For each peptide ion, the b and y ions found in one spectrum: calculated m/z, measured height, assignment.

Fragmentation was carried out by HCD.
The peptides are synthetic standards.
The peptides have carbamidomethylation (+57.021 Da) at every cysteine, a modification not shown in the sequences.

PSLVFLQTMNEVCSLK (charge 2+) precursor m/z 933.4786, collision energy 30
[147.113,76] = y1
[185.092,286] = b2
[260.197,49] = y2
[298.176,1000] = b3
[347.229,118] = y3
[397.245,646] = b4
[507.260,326] = y4
[544.313,394] = b5
[606.328,202] = y5
[657.397,187] = b6
[735.371,111] = y6
[785.456,123] = b7
[849.413,225] = y7
[886.503,30] = b8
[980.454,276] = y8
[1081.502,673] = y9
[1209.560,590] = y10
[1260.629,52] = b11
[1322.644,581] = y11
[1469.713,654] = y12
[1568.781,123] = y13

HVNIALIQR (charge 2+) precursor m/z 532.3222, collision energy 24
[175.119,34] = y1
[237.135,609] = b2
[303.178,17] = y2
[351.178,50] = b3
[416.262,27] = y3
[464.262,80] = b4
[529.346,55] = y4
[535.299,34] = b5
[600.383,159] = y5
[648.383,34] = b6
[713.467,99] = y6
[761.467,25] = b7
[827.510,1000] = y7
[889.525,8] = b8
[926.578,209] = y8

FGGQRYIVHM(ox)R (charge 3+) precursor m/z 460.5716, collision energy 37
[175.119,1000] = y1
[205.097,347] = b2
[230.110,142] = y3++
[262.119,47] = b3
[273.643,75] = b5++
[279.644,47] = y4++
[322.154,147] = y2
[336.187,11] = y5++
[355.174,38] = b6++
[390.177,9] = b4
[411.716,9] = b7++
[459.213,363] = y3
[495.769,24] = y7++
[529.780,31] = b9++
[546.278,361] = b5
[558.282,251] = y4
[559.798,34] = y8++
[588.309,156] = y9++
[616.819,716] = y10++
[671.366,52] = y5
[709.342,261] = b6
[822.426,184] = b7
[834.429,42] = y6
[921.494,110] = b8
[1058.553,7] = b9

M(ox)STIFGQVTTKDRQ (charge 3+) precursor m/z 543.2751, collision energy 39
[147.076,143] = y1
[235.075,468] = b2
[273.653,30] = y4++
[303.178,516] = y2
[324.177,82] = y5++
[336.122,81] = b3
[374.701,138] = y6++
[418.204,259] = y3
[424.235,111] = y7++
[449.206,29] = b4
[488.265,77] = y8++
[516.775,311] = y9++
[546.299,296] = y4
[590.309,412] = y10++
[596.275,19] = b5
[646.852,51] = y11++
[647.347,528] = y5
[697.375,14] = y12++
[748.395,1000] = y6
[781.355,8] = b7
[847.463,424] = y7
[975.522,79] = y8
[1032.543,315] = y9
[1179.612,208] = y10
[1292.696,16] = y11

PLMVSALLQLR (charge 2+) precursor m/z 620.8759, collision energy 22
[175.119,190] = y1
[211.144,972] = b2
[288.203,144] = y2
[342.185,481] = b3
[416.262,286] = y3
[441.253,688] = b4
[528.285,177] = b5
[529.346,297] = y4
[642.430,334] = y5
[712.406,167] = b7
[713.467,249] = y6
[800.499,1000] = y7
[825.490,309] = b8
[899.567,608] = y8
[1030.608,749] = y9
[1066.633,102] = b10

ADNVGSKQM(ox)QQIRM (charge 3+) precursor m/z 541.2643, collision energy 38
[150.058,134] = y1
[187.071,801] = b2
[301.114,970] = b3
[306.159,841] = y2
[400.183,119] = b4
[419.243,422] = y3
[475.731,50] = y7++
[539.778,367] = y8++
[547.302,516] = y4
[583.294,228] = y9++
[611.805,1000] = y10++
[661.339,248] = y11++
[675.361,599] = y5
[775.874,61] = y13++
[822.396,530] = y6
[950.455,607] = y7
[1222.603,88] = y10

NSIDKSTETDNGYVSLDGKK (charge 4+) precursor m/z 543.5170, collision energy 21
[147.113,31] = y1
[202.082,258] = b2
[315.166,69] = b3
[324.190,90] = y6++
[373.724,41] = y7++
[432.886,82] = y12+++
[438.209,21] = b8++
[447.256,55] = y4
[455.256,27] = y8++
[483.766,40] = y9++
[509.583,23] = y14+++
[540.788,86] = y10++
[560.340,27] = y5
[581.292,28] = y16+++
[598.301,127] = y11++
[619.634,618] = y17+++
[631.778,76] = b12++
[645.320,71] = b6
[647.372,181] = y6
[648.825,314] = y12++
[657.329,1000] = y18+++
[686.339,397] = y19+++
[713.346,144] = y13++
[746.441,89] = y7
[807.386,55] = y15++
[875.411,31] = b8
[920.416,21] = b17++

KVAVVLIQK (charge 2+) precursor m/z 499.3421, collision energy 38
[147.113,542] = y1
[228.171,282] = b2
[275.171,1000] = y2
[299.208,172] = b3
[388.255,904] = y3
[398.276,235] = b4
[497.345,415] = b5
[501.340,633] = y4
[600.408,415] = y5
[610.429,492] = b6
[699.476,190] = y6
[723.513,119] = b7
[770.513,705] = y7
[851.571,11] = b8
[869.582,197] = y8

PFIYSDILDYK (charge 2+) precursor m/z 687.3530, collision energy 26
[147.113,340] = y1
[245.128,1000] = b2
[310.176,269] = y2
[358.213,260] = b3
[425.203,69] = y3
[521.276,137] = b4
[538.287,131] = y4
[565.292,83] = y9++
[651.371,130] = y5
[766.398,119] = y6
[853.430,211] = y7
[1016.494,351] = y8
[1129.578,456] = y9
[1276.646,106] = y10

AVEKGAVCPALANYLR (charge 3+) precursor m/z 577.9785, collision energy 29
[171.113,150] = b2
[175.119,85] = y1
[243.140,11] = b5++
[288.203,47] = y2
[300.155,28] = b3
[328.192,19] = b7++
[375.219,24] = y6++
[408.208,330] = b8++
[428.250,9] = b4
[451.266,73] = y3
[456.734,141] = b9++
[459.264,402] = y8++
[485.272,68] = b5
[492.253,118] = b10++
[539.279,71] = y9++
[548.795,21] = b11++
[556.309,125] = b6
[565.309,340] = y4
[636.346,1000] = y5
[655.377,475] = b7
[716.890,14] = y13++
[722.866,11] = b14++
[749.430,812] = y6
[781.411,78] = y14++
[815.408,532] = b8
[820.468,189] = y7
[830.946,6] = y15++
[917.520,691] = y8
[983.498,210] = b10
[1077.551,18] = y9
[1176.619,7] = y10

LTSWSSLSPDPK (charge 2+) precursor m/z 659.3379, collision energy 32
[147.113,110] = y1
[215.139,235] = b2
[244.166,1000] = y2
[302.171,29] = b3
[456.245,279] = y4
[543.277,304] = y5
[575.282,20] = b5
[656.361,115] = y6
[743.393,292] = y7
[830.425,744] = y8
[1016.505,222] = y9
[1103.537,480] = y10
[1204.584,83] = y11

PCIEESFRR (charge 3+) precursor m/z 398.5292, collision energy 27
[175.119,81] = y1
[258.091,76] = b2
[283.164,75] = y4++
[347.685,87] = y5++
[412.206,64] = y6++
[468.749,426] = y7++
[548.764,1000] = y8++